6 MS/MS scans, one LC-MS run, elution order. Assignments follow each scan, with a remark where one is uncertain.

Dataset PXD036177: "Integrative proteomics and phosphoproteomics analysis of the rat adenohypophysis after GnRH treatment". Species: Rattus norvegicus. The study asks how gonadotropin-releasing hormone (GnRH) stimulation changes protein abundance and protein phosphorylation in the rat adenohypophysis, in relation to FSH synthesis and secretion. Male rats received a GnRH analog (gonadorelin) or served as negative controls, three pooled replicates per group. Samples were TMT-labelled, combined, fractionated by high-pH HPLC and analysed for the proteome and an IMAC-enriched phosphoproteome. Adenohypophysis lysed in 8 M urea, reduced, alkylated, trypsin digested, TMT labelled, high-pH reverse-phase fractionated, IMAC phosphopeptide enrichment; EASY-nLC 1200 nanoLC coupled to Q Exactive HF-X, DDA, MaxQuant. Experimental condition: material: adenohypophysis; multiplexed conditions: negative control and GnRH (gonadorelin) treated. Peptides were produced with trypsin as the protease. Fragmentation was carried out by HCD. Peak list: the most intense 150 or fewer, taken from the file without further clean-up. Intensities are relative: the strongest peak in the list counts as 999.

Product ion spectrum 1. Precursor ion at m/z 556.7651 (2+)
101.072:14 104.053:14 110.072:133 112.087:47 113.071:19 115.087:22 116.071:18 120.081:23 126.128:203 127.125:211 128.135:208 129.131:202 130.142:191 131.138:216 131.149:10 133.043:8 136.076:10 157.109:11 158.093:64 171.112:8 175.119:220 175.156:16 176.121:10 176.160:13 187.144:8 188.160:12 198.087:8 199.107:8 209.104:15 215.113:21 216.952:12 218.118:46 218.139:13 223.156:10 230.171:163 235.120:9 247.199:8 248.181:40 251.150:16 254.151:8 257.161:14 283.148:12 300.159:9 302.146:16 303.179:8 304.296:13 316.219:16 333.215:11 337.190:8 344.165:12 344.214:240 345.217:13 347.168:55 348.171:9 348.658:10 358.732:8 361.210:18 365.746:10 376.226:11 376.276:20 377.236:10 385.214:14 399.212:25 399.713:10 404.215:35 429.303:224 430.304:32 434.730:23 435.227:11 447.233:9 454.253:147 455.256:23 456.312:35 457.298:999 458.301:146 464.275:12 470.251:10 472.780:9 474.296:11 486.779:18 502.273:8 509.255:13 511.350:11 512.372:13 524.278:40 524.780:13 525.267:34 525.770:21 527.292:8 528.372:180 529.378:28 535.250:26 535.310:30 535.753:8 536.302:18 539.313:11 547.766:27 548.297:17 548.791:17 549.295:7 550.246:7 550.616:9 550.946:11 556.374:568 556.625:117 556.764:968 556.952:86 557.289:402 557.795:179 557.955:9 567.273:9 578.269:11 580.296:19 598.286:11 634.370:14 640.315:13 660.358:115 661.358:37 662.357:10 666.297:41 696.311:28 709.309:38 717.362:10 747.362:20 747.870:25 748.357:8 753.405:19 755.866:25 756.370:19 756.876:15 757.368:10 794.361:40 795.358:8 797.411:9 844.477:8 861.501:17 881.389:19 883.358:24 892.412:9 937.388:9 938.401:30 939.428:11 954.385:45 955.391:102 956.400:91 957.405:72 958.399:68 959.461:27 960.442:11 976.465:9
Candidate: [TMT6plex]-MC[Carbamidomethyl]LC[Carbamidomethyl]SGR, 45%
Neutral mass: 1111.516 Da
Annotation: imm(M) at 104.053 | imm(R-NH3) at 112.087 | reporter ion at 126.128 | reporter ion at 127.125 | reporter ion at 128.135 | reporter ion at 129.131 | reporter ion at 130.142 | reporter ion at 131.138 | reporter ion at 131.149 | imm(C(cam)) at 133.043 | y1-H2O at 157.109 | y1-NH3 at 158.093 | y1 at 175.119 | y1 13C at 176.121 | y2-NH3 at 215.113 | tag ion at 230.171 | y3-NH3 at 302.146 | a1 at 333.215 | b1 at 361.210 | parent-H2O^2 at 547.766 | parent^2 at 556.764 | b4 at 794.361 | b4 13C at 795.358 | b5 at 881.389 | b6 at 938.401

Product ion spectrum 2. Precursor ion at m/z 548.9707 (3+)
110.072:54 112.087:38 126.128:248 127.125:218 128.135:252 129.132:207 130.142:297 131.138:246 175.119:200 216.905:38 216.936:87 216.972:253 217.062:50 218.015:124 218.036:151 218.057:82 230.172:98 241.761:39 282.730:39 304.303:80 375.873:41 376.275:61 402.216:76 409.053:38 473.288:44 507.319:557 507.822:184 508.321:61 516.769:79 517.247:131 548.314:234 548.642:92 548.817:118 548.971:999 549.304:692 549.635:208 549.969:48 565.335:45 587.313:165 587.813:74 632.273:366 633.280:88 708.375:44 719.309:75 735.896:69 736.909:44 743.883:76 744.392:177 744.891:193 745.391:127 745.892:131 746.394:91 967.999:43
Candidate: [TMT6plex]-GDDDSPK[TMT6plex]PVTR, 75%
Neutral mass: 1643.890 Da
Annotation: imm(R-NH3) at 112.087 | reporter ion at 126.128 | reporter ion at 127.125 | reporter ion at 128.135 | reporter ion at 129.132 | reporter ion at 130.142 | reporter ion at 131.138 | y1 at 175.119 | tag ion at 230.172 | b2 at 402.216 | y7^2 at 507.319 | y7^2 13C at 507.822 | y7^2 13C2 at 508.321 | b3 at 517.247 | parent^3 at 548.971 | parent^3 13C at 549.304 | parent^3 13C2 at 549.635 | parent^3 13C3 at 549.969 | b7^2 at 587.313 | b7^2 13C at 587.813 | b4 at 632.273 | b4 13C at 633.280 | b5 at 719.309 | b10^2 at 735.896

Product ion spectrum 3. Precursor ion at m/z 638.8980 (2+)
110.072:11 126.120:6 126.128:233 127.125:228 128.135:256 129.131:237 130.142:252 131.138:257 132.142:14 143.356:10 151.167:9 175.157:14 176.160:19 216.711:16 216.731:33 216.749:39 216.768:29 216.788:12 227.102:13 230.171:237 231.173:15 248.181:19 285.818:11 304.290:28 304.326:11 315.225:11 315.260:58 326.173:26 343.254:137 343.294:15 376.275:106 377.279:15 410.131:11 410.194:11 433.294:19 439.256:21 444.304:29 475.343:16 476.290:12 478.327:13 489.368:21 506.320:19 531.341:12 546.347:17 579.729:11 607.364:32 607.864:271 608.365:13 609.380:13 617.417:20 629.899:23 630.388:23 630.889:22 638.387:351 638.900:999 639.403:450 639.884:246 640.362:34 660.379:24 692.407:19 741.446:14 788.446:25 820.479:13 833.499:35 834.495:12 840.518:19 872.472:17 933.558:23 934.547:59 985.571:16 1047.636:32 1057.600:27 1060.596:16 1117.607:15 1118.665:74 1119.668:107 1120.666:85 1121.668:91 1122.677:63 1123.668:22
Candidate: [TMT6plex]-LTSEQLK[TMT6plex], 80%
Neutral mass: 1275.781 Da
Annotation: reporter ion at 126.120 | reporter ion at 126.128 | reporter ion at 127.125 | reporter ion at 128.135 | reporter ion at 129.131 | reporter ion at 130.142 | reporter ion at 131.138 | reporter ion 13C at 132.142 | tag ion at 230.171 | tag ion 13C at 231.173 | a1 at 315.260 | b1 at 343.254 | y1 at 376.275 | y1 13C at 377.279 | b2 at 444.304 | y2 at 489.368 | b3 at 531.341 | y3 at 617.417 | parent-H2O^2 at 629.899 | parent-NH3^2 at 630.388 | parent-NH3^2 13C at 630.889 | parent^2 at 638.900 | parent^2 13C at 639.403 | b4 at 660.379 | b5 at 788.446 | y5 at 833.499 | y5 13C at 834.495 | y6 at 934.547

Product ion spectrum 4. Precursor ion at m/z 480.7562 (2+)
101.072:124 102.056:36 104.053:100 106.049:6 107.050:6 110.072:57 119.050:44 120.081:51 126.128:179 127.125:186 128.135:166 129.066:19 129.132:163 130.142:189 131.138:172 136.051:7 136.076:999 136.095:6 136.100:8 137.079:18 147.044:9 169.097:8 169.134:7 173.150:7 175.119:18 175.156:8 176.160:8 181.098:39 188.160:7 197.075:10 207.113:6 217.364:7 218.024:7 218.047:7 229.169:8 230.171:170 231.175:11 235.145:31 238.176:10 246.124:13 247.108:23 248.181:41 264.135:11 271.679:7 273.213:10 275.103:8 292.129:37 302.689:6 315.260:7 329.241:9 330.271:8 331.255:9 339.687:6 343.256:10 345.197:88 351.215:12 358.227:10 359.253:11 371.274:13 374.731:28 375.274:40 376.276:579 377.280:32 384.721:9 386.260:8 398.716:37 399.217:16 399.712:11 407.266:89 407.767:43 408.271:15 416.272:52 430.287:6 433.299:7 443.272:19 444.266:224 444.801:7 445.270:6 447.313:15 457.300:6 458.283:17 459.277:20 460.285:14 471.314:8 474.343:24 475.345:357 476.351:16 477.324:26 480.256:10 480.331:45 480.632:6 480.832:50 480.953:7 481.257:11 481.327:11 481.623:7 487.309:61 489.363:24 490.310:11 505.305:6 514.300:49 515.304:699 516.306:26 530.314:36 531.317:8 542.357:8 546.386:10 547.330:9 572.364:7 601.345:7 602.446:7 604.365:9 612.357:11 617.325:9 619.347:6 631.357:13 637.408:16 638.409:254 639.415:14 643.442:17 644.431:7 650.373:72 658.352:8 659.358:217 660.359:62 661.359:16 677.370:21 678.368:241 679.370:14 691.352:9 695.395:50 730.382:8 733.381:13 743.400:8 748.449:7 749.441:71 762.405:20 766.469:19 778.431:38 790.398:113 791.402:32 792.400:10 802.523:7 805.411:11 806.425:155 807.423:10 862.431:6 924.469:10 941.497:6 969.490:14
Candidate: unassigned
Neutral mass: 959.498 Da

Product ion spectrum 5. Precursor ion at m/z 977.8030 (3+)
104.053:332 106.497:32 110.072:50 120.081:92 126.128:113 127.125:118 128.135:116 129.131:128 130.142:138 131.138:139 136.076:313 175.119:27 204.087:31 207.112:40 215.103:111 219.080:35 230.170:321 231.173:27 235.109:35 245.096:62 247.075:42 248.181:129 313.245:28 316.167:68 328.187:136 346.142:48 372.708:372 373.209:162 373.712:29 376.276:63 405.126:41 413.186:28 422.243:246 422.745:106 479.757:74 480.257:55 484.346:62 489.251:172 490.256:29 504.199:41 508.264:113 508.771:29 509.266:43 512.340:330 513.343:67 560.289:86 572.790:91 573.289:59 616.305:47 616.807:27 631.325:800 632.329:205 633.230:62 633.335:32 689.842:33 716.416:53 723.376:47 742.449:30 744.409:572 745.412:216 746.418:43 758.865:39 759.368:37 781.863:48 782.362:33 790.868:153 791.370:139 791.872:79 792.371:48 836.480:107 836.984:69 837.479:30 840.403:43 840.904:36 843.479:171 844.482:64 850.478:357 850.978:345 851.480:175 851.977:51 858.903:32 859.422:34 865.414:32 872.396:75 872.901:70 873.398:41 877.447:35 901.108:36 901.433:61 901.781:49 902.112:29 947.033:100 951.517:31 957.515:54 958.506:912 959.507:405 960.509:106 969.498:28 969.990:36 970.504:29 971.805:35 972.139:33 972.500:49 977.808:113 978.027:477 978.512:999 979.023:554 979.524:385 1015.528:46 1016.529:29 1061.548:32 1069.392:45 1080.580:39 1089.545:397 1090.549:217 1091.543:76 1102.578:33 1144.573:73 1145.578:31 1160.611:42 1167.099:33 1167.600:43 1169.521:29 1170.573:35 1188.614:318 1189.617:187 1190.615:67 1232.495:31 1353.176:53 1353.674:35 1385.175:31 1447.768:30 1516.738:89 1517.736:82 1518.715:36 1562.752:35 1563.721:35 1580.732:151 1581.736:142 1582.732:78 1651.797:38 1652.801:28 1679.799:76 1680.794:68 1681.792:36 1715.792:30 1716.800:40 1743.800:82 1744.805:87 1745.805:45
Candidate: no confident match
Neutral mass: 2930.387 Da

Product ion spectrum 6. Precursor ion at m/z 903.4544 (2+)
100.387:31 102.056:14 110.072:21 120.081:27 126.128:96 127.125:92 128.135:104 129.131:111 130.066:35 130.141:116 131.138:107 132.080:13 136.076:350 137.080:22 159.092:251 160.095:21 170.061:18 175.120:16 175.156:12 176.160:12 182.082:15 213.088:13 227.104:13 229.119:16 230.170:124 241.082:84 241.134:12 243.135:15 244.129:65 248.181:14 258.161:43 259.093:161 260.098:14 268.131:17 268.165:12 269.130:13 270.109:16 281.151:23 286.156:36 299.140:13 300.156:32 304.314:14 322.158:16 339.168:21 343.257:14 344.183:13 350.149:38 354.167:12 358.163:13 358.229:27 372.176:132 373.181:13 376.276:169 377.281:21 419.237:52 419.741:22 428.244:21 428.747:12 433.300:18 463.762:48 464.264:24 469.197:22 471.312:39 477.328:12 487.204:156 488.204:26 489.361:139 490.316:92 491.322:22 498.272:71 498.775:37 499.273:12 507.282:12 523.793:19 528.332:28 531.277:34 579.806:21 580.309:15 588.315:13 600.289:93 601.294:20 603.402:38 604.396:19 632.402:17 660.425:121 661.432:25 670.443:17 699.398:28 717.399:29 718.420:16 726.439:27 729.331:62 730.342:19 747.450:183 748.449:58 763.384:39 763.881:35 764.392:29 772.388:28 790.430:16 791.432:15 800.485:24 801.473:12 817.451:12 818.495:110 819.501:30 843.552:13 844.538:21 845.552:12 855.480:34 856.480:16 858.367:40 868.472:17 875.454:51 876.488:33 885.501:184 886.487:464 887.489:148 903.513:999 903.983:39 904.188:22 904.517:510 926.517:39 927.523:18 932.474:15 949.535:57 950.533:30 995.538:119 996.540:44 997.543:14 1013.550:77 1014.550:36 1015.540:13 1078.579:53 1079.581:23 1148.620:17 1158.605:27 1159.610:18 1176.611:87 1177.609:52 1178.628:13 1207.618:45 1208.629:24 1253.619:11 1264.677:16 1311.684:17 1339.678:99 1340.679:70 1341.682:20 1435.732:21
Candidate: none found
Neutral mass: 1804.894 Da